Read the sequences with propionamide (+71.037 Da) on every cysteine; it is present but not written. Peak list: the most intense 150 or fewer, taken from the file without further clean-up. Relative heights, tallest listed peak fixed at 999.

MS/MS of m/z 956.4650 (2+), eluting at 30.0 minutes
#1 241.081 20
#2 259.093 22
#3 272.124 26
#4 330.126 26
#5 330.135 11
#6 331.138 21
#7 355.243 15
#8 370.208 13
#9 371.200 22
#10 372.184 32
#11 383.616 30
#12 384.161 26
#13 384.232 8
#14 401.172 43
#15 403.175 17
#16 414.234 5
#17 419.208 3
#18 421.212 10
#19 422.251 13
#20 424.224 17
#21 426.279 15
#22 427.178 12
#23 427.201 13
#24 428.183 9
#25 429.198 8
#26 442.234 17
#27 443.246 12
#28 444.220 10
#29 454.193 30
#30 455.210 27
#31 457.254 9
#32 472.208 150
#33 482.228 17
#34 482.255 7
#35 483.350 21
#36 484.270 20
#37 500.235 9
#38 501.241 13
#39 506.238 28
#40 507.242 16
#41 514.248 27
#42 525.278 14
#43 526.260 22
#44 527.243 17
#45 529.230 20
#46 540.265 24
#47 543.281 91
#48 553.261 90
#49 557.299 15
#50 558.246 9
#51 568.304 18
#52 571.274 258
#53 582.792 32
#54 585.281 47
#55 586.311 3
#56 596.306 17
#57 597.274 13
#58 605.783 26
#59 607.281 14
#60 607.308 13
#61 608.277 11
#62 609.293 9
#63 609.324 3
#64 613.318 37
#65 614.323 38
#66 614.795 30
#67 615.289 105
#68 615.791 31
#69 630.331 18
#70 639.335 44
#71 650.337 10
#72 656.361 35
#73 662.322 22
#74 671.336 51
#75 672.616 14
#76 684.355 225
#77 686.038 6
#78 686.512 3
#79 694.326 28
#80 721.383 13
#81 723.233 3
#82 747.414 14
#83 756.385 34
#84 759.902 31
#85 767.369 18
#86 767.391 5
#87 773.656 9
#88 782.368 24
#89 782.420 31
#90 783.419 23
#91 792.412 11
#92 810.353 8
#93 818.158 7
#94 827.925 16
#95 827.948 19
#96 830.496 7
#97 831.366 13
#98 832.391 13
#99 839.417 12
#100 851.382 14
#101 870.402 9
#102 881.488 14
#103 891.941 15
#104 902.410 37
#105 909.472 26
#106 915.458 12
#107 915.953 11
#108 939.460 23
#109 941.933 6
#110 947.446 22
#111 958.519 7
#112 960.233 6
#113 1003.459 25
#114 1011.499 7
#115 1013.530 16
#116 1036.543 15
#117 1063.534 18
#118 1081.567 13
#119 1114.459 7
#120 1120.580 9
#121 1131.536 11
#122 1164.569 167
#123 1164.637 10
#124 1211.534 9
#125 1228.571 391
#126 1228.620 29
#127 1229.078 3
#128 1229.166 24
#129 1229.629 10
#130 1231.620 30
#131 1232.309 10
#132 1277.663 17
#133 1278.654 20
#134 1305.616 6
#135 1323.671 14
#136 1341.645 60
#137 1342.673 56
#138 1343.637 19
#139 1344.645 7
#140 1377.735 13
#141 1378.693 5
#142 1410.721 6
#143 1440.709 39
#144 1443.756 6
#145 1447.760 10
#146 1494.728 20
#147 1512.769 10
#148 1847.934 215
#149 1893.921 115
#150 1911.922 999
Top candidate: EEAAAVLPQTAHSTSPM[Oxidation]R
Match probability: 0.99
Calculated monoisotopic mass: 1910.9156 Da
Precursor error: -0.1 ppm
Share of listed intensity explained: 61%
Bonds covered: 15 of 17
From protein: Receptor-type tyrosine-protein phosphatase-like N (PTPRN, Q16849)
Residues: 558-575
Precursor neutral mass: 1910.915 Da
Stretches of unproven order: P16-R18
Interpreted peaks:
  241.081 b2-H2O
  259.093 b2
  272.124 internal EAA
  330.126 b3
  401.172 b4
  419.208 y3
  454.193 b5-H2O
  472.208 b5
  506.238 y4
  507.242 y4+i
  553.261 b6-H2O
  571.274 b6
  582.792 y11-CH4SO²⁺
  605.783 y11-H2O²⁺
  607.281 y5
  614.795 y11²⁺
  639.335 y12-CH4SO²⁺
  656.361 a7
  662.322 y12-H2O²⁺
  671.336 y12²⁺
  684.355 b7
  694.326 y6
  756.385 y14²⁺
  831.366 y7
  891.941 y17²⁺
  902.410 y8
  909.472 b9
  939.460 y9-CH4SO
  947.446 precursor-H2O²⁺
  1003.459 y9
  1063.534 b11-H2O
  1081.567 b11
  1131.536 y10
  1164.569 y11-CH4SO
  1211.534 y11-NH3
  1228.571 y11
  1277.663 y12-CH4SO
  1305.616 b13
  1323.671 y12-H2O
  1341.645 y12
  1440.709 y13
  1447.760 y14-CH4SO
  1494.728 y14-NH3
  1911.922 precursor

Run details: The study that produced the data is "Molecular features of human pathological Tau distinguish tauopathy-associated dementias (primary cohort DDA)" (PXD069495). The sample is from Homo sapiens. Recorded for this sample: material: cerebral cortex; clinical group: Alzheimer disease; extract: sarkosyl-insoluble fraction. Protein cleavage by trypsin. Tandem mass spectra were obtained on timsTOF Pro.